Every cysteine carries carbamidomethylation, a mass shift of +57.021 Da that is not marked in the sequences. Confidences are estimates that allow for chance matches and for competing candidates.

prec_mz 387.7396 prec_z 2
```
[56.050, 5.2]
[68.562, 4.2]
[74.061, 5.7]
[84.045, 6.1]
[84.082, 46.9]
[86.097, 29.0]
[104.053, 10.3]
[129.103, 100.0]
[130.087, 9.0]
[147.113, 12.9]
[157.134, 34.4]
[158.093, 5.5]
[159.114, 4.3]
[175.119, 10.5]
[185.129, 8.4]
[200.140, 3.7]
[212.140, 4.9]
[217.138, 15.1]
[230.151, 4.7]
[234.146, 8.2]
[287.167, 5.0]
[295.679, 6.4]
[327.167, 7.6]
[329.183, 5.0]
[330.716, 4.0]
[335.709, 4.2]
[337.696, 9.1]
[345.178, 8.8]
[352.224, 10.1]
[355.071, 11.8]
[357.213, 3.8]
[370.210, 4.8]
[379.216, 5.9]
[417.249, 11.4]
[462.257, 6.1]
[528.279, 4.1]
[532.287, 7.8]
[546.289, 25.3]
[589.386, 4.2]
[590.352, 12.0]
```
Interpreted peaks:
  147.11 y1
  234.15 y2
  462.26 y4
  590.35 y5
  295.68 y5++
  352.22 y6++
  185.13 b2
  129.10 y1-H2O
  130.09 y1-NH3
  287.17 y5-NH3++
  157.13 a2
  357.21 int KEV
  84.05 immonium E-H2O
  84.08 immonium K-NH3
  86.10 immonium L/I
Potential peptides:
* ALKEVSK | 99%
Modified residues: none
Chemical formula: C34H63N9O11
Calculated mass: 773.4647 Da
Precursor mass error: -0.1 ppm
Bond coverage: 5 of 6
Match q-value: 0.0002
Residues whose order the peaks leave open: E4-V5

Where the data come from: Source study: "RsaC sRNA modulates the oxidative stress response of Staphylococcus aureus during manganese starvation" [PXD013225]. The sample derives from Staphylococcus aureus. Peptides were produced with trypsin as the protease.